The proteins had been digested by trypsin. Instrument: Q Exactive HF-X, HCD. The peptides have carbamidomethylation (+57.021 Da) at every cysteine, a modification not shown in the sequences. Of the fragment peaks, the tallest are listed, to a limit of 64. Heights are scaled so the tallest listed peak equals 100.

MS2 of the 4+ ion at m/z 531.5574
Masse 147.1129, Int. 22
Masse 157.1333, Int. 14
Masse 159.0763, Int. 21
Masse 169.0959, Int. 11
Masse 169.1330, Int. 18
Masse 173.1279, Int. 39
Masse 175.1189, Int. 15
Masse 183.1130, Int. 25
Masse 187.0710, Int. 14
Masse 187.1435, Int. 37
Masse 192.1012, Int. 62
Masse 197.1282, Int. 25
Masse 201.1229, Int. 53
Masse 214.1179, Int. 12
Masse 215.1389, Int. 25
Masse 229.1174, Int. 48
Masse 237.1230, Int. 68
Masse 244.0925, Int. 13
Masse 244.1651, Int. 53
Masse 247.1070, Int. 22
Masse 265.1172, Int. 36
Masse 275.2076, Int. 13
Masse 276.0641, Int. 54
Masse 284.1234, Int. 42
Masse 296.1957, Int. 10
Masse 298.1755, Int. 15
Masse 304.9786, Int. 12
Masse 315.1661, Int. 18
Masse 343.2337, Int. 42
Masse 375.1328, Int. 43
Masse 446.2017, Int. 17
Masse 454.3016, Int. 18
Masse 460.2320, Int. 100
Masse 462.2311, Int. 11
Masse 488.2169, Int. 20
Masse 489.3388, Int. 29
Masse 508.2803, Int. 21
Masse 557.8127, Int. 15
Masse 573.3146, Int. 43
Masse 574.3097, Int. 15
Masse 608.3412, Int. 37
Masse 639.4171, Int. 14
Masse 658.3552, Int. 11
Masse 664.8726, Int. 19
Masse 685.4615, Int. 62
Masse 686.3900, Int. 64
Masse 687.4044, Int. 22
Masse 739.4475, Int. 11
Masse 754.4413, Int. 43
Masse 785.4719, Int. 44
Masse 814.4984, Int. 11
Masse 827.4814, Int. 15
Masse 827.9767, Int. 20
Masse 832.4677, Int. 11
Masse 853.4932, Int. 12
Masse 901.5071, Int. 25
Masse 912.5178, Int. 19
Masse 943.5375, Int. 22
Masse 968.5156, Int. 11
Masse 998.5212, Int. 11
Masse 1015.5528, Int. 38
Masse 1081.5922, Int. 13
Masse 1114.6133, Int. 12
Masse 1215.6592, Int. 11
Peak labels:
147.1129	y1 +K
275.2076	y2 +K
489.3388	y4 +TI
685.4615	y6 +PV
343.2337	y6++
814.4984	y7 +E
943.5375	y8 +E
827.4814	y15++
912.5178	y17++ +GL
229.1174	b2 +LD
739.4475	b7
1081.5922	b11
201.1229	a2
244.0925	int(DAG)
298.1755	int(PVT)
827.9767	y15++ isotope
Assignment: LDAGLLRPGSTVEEPVTIKK
Conf.: 99%
Theoretical neutral mass: 2122.1998 Da; Precursor mass error: +0.3 ppm; Bond coverage: 11 of 19; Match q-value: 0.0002; Residues whose order the peaks leave open: L1-D2, G4-L5, L6-R7, P8-T11, P15-V16, T17-I18